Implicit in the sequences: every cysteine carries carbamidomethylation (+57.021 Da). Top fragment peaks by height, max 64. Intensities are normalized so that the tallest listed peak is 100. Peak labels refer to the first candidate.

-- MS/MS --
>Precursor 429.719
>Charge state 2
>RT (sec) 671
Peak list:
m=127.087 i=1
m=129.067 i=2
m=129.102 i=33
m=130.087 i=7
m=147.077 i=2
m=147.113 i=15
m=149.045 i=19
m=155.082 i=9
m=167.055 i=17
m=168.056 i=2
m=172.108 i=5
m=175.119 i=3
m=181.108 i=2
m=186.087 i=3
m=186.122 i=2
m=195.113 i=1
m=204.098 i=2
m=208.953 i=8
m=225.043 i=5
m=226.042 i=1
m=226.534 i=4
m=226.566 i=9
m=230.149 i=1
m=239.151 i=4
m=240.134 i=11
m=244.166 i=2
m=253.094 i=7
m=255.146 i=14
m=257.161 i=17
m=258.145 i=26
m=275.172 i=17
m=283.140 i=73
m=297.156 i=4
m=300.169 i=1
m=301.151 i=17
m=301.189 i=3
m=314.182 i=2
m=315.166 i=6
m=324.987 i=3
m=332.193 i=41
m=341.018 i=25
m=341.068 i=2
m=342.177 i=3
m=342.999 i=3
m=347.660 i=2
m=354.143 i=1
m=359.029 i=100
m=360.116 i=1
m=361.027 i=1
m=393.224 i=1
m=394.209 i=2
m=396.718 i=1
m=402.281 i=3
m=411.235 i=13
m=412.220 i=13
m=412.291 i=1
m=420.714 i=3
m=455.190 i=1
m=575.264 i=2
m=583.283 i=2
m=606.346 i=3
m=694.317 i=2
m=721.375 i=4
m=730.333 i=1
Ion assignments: 283.14 is b5-H2O++, 129.10 is y1-H2O+, 258.15 is y2-H2O+, 147.11 is y1+, 253.09 is b2+, 130.09 is y1-NH3+, 721.38 is y6+, 606.35 is y5+, 420.71 is prec-H2O++, 694.32 is b6-H2O+, 583.28 is b5+, 347.66 is b6-H2O++, 455.19 is b4+, 354.14 is b3+
Best hit: HDTTKEK
Estimated confidence: 0.98
Chemical formula: C35H59N11O14
Intensity explained: 30%
Protein: histidine kinase (Ferpe_0081, H9U9Q0)
Residues: 175-181
Cleavage: one end was not made by the enzyme
Order taken from the database: none

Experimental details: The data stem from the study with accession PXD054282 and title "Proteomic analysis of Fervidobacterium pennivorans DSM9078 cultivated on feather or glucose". The sample analysed here came from Fervidobacterium pennivorans DSM 9078. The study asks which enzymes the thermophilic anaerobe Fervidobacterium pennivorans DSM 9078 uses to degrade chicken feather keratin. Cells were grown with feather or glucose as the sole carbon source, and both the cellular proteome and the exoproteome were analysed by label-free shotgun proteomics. Recorded for this sample: strain: DSM 9078; genome: CP003260. Proteolysis was carried out with trypsin. Instrument | Orbitrap Exploris 480.